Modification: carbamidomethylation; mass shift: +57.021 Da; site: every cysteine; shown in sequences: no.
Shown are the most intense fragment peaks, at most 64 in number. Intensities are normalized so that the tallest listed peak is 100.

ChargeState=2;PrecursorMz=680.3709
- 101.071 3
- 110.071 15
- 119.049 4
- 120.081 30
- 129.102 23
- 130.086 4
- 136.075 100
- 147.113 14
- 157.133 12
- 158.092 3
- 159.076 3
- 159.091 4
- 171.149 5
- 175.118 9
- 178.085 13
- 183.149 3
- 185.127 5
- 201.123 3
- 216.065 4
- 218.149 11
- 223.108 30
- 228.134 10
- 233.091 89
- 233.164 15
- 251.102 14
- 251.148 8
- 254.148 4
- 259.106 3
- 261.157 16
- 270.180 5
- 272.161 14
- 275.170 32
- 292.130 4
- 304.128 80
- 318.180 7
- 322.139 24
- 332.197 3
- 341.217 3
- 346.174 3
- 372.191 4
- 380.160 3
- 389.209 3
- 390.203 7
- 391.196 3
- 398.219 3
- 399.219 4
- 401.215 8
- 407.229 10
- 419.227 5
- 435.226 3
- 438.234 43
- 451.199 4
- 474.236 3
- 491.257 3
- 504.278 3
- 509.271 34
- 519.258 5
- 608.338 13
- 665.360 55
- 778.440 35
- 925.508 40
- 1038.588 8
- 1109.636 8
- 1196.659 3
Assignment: YSALFLGVAYGAK (99%)
PTMs: none
Molecular formula: C66H98N14O17
Calculated mass: 1358.7234 Da
Error: +2.8 ppm
Matched intensity: 87%
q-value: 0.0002
Neutral mass: 1358.727 Da
Peak identities:
  120.081 imm F
  129.102 y1-H2O
  130.086 y1-NH3
  136.075 imm Y
  147.113 y1
  157.133 internal AL-CO
  159.076 internal SA
  185.127 internal AL
  201.123 y2-NH3
  218.149 y2
  223.108 a2
  228.134 internal GVA
  233.091 b2-H2O
  233.164 internal LF-CO
  251.102 b2
  254.148 internal SAL-H2O
  261.157 internal LF
  270.180 internal LGV
  272.161 internal SAL
  275.170 y3
  292.130 internal AYG
  304.128 b3-H2O
  318.180 internal FLG
  322.139 b3
  332.197 internal ALF
  341.217 internal LGVA
  391.196 internal GVAY
  407.229 a4
  419.227 internal SALF
  435.226 b4
  438.234 y4
  509.271 y5
  608.338 y6
  665.360 y7
  778.440 y8
  925.508 y9
  1038.588 y10
  1109.636 y11
  1196.659 y12

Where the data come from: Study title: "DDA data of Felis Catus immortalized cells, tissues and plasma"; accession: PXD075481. The sample was taken from Felis catus. Resource study building a PeptideAtlas of the domestic cat proteome from immortalized feline cell lines, several tissues and serum using DDA proteomics. Tissues come from a single healthy cat, acquired as technical replicate runs; the aim is identification coverage, not comparison between groups. Sample details: material: brain tissue; health: healthy. Digest: trypsin. Instrument: Q Exactive HF, HCD.